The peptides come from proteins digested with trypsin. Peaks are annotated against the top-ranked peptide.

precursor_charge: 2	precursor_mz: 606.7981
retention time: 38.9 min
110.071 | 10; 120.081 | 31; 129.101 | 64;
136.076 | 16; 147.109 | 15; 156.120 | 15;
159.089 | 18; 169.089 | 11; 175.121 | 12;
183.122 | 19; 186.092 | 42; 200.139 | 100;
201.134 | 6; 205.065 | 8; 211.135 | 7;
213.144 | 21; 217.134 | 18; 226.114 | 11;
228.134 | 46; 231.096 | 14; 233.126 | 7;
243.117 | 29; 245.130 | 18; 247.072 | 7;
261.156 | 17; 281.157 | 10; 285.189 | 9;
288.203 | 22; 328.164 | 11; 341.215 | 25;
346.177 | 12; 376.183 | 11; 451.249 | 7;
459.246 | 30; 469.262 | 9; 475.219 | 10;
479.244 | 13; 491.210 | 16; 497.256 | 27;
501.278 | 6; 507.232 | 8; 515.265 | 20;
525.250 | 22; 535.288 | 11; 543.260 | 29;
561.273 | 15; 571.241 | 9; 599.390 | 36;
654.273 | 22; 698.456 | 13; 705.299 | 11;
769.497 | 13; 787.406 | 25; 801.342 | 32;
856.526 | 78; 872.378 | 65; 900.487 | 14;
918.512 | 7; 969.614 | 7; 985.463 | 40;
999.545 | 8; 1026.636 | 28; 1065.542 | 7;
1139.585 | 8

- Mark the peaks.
  261.156: y2
376.183: y3
491.210: y4
654.273: y5
801.342: y6
872.378: y7
985.463: y8
228.134: b2
341.215: b3
129.101: y1-H2O
200.139: a2
120.081: Imm-F
136.076: Imm-Y

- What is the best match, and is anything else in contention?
  NLIAFYDDNK [high]

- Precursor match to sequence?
  The calculated m/z comes out at 606.7984, for an error of -0.5 ppm.

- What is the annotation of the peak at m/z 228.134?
  You are looking at b2 at m/z 228.134, which corresponds to the first 2 residues (NL), charge 1+.